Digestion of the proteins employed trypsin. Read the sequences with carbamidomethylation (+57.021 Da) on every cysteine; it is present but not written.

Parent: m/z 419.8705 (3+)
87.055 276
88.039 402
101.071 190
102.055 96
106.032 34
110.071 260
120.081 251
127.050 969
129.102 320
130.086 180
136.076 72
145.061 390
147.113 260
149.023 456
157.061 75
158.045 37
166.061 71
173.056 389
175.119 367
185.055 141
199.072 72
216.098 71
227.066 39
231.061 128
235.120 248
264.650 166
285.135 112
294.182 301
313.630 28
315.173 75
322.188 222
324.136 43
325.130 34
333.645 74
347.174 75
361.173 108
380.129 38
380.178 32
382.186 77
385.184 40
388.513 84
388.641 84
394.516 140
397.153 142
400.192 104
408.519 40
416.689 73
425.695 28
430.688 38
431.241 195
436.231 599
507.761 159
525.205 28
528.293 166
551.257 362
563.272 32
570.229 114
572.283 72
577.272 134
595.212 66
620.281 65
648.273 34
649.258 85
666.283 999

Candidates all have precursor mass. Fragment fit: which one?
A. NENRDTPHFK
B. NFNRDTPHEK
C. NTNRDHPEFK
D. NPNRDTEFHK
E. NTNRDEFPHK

Candidate A. The counts of b and y ions that match are 8 for A, 2 for B, 4 for C, 3 for D and 5 for E.

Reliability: 0.99
Fragment annotation:
- a1, 87.055
- imm(D), 88.039
- imm(E), 102.055
- imm(H), 110.071
- imm(F), 120.081
- y1-H2O, 129.102
- y1-NH3, 130.086
- y1, 147.113
- a2, 216.098
- b2-NH3, 227.066
- y4^2, 264.650
- y2, 294.182
- y5^2, 315.173
- int(PHF), 382.186
- int(ENR), 400.192
- y3, 431.241
- y8^2, 507.761
- y4, 528.293
- y9-H2O^2, 563.272
- y9^2, 572.283